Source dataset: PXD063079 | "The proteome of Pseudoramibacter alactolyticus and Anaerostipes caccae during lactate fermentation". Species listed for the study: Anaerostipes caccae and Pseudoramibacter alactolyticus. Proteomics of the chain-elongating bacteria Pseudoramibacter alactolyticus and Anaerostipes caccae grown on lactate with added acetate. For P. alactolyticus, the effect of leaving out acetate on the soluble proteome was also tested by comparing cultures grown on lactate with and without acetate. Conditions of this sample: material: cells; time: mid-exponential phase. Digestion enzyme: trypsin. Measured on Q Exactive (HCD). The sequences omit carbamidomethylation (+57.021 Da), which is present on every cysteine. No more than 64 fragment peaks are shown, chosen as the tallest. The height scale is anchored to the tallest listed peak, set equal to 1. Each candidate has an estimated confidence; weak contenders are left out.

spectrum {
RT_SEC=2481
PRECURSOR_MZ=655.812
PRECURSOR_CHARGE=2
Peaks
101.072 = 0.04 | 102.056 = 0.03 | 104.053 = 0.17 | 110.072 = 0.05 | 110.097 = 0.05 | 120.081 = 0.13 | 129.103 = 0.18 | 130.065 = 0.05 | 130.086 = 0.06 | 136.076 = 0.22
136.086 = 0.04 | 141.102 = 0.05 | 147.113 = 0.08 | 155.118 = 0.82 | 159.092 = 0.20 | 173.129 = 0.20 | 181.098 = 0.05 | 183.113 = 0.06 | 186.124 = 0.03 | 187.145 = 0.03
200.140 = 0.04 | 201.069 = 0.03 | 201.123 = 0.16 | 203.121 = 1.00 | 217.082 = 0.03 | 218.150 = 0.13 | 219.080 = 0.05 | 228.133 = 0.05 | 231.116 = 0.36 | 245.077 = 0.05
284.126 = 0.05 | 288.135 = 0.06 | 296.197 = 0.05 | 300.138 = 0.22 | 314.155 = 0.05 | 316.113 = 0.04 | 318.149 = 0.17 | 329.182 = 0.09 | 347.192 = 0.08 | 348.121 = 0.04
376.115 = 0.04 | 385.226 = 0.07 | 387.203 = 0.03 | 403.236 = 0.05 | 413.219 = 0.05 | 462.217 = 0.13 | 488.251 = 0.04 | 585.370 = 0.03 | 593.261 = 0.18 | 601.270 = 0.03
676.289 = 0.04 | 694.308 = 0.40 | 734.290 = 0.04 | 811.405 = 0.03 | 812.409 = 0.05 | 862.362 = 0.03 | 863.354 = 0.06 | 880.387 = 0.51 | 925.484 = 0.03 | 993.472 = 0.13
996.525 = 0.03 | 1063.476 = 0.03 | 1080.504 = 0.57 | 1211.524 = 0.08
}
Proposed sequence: VMSLWTMDEAK, probability 0.99
Modified residues: none
Monoisotopic mass: 1309.6046 Da
Matched intensity: 68%
Bond coverage: 9 of 10
Protein: Phosphoenolpyruvate-protein phosphotransferase (ptsP, B0MJA7)
Residues: 534-544
Species: Anaerostipes caccae
Observed mass: 1309.609 Da
Order not fixed by the main ion series: V1-M2
What each peak is: 102.06 -> immonium E | 104.05 -> immonium M | 129.10 -> y1-H2O+ | 130.09 -> y1-NH3+ | 147.11 -> y1+ | 159.09 -> immonium W | 200.14 -> y2-H2O+ | 201.07 -> int(MS-H2O) | 201.12 -> y2-NH3+ | 203.12 -> a2+ | 217.08 -> int(DE-CO) | 218.15 -> y2+ | 219.08 -> int(MS) | 231.12 -> b2+ | 245.08 -> int(DE) | 288.14 -> int(WT) | 300.14 -> b3-H2O+ | 316.11 -> int(DEA) | 318.15 -> b3+ | 329.18 -> y3-H2O+ | 347.19 -> y3+ | 348.12 -> int(TMD) | 376.12 -> int(MDE) | 387.20 -> int(SLW) | 413.22 -> b4-H2O+ | 462.22 -> y4+ | 488.25 -> int(SLWT) | 593.26 -> y5+ | 694.31 -> y6+ | 863.35 -> y7-NH3+ | 880.39 -> y7+ | 993.47 -> y8+ | 1063.48 -> y9-NH3+ | 1080.50 -> y9+